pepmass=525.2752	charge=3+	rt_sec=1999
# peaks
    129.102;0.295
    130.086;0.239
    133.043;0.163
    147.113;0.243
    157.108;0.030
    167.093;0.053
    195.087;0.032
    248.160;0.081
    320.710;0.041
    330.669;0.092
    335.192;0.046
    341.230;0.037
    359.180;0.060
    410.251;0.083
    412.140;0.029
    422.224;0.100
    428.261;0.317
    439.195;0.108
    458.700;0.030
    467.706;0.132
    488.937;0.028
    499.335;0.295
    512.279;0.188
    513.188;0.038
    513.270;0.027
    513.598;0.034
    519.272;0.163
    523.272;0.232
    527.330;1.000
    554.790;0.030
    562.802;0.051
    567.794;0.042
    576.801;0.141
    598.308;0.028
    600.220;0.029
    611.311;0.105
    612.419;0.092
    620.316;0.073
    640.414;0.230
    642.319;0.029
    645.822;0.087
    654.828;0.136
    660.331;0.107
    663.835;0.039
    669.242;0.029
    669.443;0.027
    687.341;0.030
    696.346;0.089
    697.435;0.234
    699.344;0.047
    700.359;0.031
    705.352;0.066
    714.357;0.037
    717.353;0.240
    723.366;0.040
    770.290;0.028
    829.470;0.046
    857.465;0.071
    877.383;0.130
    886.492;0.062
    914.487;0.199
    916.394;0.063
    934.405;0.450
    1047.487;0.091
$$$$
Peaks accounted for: 147.113 [y1], 248.160 [y2], 335.192 [y3], 422.224 [y4], 523.272 [y5], 660.331 [y6], 330.669 [y6++], 717.353 [y7], 359.180 [y7++], 877.383 [y8], 439.195 [y8++], 934.405 [y9], 467.706 [y9++], 1047.487 [y10], 341.230 [b3], 428.261 [b4], 527.330 [b5], 640.414 [b6], 320.710 [b6++], 697.435 [b7], 857.465 [b8], 914.487 [b9], 576.801 [b11++], 620.316 [b12++], 663.835 [b13++], 714.357 [b14++], 129.102 [y1-H2O], 130.086 [y1-NH3], 642.319 [y6-H2O], 699.344 [y7-H2O], 916.394 [y9-H2O], 458.700 [y9-H2O++], 700.359 [y14-H2O++], 410.251 [b4-H2O], 567.794 [b11-H2O++], 611.311 [b12-H2O++], 654.828 [b13-H2O++], 705.352 [b14-H2O++], 499.335 [a5], 612.419 [a6], 669.443 [a7], 829.470 [a8], 886.492 [a9], 519.272 [prec-H2O+++], 167.093 [int(GH-CO)], 195.087 [int(GH)], 412.140 [int(GC(cam)GH)], 133.043 [imm. C(cam)]
Likeliest peptide: RALSVLGC(cam)GHTSSTK
ID confidence: confident
Mods: carbamidomethylation on C8
Elemental formula: C64H112N22O22S
Calculated monoisotopic mass: 1572.8042 Da
Mass error: -0.3 ppm
Matched intensity: 89%
Cleavages seen: 12 of 14
Precursor neutral mass: 1572.804 Da
Peptide ends: one end was not made by the enzyme

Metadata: Digest: trypsin. Mass spectrometer Orbitrap Exploris 480, fragmentation HCD.